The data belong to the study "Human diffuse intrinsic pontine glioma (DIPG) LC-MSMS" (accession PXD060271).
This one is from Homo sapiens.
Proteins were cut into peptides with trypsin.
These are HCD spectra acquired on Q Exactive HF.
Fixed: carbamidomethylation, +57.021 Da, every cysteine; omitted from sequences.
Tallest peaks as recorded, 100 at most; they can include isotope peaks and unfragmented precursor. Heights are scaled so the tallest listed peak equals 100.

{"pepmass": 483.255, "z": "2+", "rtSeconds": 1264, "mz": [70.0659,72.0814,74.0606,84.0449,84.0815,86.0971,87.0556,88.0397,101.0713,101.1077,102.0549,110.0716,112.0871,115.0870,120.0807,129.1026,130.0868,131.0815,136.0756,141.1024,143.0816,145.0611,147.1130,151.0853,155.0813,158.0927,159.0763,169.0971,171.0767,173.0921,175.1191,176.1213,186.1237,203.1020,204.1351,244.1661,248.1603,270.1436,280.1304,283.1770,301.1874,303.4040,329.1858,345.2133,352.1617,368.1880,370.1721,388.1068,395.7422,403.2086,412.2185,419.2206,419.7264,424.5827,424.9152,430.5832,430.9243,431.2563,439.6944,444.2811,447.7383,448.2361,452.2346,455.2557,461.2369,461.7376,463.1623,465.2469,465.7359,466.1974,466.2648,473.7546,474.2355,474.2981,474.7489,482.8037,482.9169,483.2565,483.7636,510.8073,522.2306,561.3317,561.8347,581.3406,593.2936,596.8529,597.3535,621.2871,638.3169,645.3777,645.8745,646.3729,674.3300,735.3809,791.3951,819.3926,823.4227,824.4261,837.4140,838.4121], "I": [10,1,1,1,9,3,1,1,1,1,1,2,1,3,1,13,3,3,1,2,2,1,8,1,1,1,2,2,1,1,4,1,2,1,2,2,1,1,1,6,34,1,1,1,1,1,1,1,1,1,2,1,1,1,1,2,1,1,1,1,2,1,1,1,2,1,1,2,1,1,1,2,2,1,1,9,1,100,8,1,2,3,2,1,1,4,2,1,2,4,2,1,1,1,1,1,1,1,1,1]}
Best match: AAGKGDVPTK, carrying a sodium ion in place of a proton (+21.982 Da) at an undetermined site (strong)
Neutral mass: 964.495 Da
Labelled peaks: 147.1130 is y(1); 248.1603 is y(2); 345.2133 is y(3); 444.2811 is y(4); 638.3169 is y(6); 823.4227 is y(8); 412.2185 is y(8)++; 447.7383 is y(9)++; 143.0816 is b(2); 522.2306 is b(6); 621.2871 is b(7); 819.3926 is b(9); 129.1026 is y(1)-H2O; 130.0868 is y(1)-NH3; 403.2086 is y(8)-H2O++; 368.1880 is b(5)-NH3; 115.0870 is a(2); 474.7489 is prec-NH3++; 483.2565 is prec++; 70.0659 is imm. P; 72.0814 is imm. V; 74.0606 is imm. T; 84.0815 is imm. K-NH3; 101.1077 is imm. K; 448.2361 is y(9)++ M+1; 824.4261 is y(8) M+1